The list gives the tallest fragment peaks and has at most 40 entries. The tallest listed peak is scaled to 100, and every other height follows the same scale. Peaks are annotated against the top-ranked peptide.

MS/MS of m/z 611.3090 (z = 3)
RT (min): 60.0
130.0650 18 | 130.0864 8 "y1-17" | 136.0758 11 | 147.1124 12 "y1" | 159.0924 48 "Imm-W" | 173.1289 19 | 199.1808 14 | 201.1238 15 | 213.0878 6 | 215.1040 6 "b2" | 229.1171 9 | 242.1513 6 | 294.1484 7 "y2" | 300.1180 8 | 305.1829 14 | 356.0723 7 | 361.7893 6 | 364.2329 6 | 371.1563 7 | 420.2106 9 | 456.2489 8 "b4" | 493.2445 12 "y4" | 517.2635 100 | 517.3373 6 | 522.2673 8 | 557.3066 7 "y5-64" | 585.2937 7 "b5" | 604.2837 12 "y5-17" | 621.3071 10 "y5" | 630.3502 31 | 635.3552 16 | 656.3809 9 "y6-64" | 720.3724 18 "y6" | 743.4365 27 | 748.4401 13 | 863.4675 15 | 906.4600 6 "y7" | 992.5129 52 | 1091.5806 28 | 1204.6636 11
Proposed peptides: {"VDLQEINNWVQAQM[Oxidation]K": "very strong"}
Elemental formula: C79H126N22O26S
Theoretical neutral mass: 1830.8934 Da
Error: +6.4 ppm
Explained intensity: 27%
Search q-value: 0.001
Neutral mass: 1830.905 Da
Order not shown by the fragments: V1-D2, L3-Q4, I6-N8, A12-Q13

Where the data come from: Material from Mus musculus was analysed. The proteins underwent trypsin digestion. Precursors were fragmented using HCD; instrument: Q Exactive.